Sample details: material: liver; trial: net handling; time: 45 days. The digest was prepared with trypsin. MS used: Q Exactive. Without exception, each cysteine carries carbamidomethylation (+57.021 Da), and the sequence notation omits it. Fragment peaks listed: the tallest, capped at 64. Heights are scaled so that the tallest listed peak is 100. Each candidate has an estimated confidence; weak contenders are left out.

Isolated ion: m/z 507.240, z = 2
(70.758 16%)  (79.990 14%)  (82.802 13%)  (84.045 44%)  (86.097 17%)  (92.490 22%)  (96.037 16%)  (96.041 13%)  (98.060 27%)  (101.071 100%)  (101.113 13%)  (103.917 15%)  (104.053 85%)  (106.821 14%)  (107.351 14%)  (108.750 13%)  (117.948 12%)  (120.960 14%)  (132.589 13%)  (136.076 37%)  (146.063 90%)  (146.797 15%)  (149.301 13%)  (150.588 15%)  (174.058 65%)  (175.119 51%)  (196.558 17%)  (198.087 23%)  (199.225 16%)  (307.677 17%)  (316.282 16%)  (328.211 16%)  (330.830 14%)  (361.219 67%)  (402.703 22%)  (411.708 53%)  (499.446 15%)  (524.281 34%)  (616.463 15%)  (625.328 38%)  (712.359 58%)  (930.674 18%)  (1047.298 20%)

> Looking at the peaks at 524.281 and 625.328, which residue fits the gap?
Difference 101.047, in line with threonine (T) (residue mass 101.048).

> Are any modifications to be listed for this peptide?
Yes. Mods: acetylation on the N-terminus.

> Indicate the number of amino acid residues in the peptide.
Residues: 8.

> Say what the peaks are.
175.12: y1 +R | 361.22: y3 +SV | 524.28: y4 +Y | 625.33: y5 +T | 712.36: y6 +S | 174.06: b1 +[Acetyl]-M | 411.71: y7-H2O²⁺ | 146.06: a1 | 84.05: imm(Q-NH3) | 101.07: imm(Q) | 104.05: imm(M) | 136.08: imm(Y)

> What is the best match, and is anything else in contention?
{"[Acetyl]-MQSTYSVR": "high"}

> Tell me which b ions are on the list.
b1.

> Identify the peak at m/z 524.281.
The peak at m/z 524.281 is y4: the last 4 residues (YSVR), charge 1+.

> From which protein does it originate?
Keratin 18a, tandem duplicate 1 (LOC115585319, A0A671U6B7), residues 1 to 8.